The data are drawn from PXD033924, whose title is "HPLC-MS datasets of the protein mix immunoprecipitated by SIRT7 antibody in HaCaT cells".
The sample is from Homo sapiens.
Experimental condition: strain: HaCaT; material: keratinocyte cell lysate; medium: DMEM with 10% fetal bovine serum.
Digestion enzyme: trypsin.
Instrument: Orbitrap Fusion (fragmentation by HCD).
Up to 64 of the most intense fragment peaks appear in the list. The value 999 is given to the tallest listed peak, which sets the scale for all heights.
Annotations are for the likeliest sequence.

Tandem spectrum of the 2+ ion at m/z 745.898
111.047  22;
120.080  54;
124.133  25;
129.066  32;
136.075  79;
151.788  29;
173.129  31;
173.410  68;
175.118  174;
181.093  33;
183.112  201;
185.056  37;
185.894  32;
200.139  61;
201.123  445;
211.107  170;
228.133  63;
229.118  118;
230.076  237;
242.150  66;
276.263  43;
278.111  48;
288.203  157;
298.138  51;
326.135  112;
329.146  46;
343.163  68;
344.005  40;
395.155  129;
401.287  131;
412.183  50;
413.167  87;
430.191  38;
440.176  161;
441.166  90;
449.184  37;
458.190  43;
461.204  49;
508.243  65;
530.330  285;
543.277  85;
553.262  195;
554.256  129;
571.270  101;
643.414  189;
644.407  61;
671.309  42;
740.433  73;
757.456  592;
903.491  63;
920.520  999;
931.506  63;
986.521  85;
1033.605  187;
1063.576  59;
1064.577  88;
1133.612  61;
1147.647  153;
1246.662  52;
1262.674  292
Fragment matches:
- 920.520: y_7
- 757.456: y_6
- 201.123: a_2
- 1262.674: y_10
- 530.330: y_4
- 230.076: internal DN
- 553.262: b_5-H2O
- 643.414: y_5
- 1033.605: y_8
- 175.118: y_1
- 211.107: b_2-H2O
- 440.176: b_4-H2O
- 288.203: y_2
- 1147.647: y_9
- 401.287: y_3
- 229.118: b_2
- 326.135: b_3-H2O
- 571.270: b_5
- 441.166: b_4-NH3
- 543.277: a_5
- 136.075: Y immonium
- 740.433: y_6-NH3
- 343.163: internal DNL
- 228.133: internal NL
- 903.491: y_7-NH3
- 200.139: internal NL-CO
- 329.146: internal VDN
- 458.190: b_4
- 430.191: a_4
Assignment: EVDNLYNIEILR
How sure: 0.99
Alternatives: -
Mods: none; Formula: C66H107N17O22; Source protein: Borealin (CDCA8, Q53HL2); Protein positions: 49-60; Organism: Homo sapiens; Neutral mass: 1489.781 Da; Residues the ladder does not order: E1-V2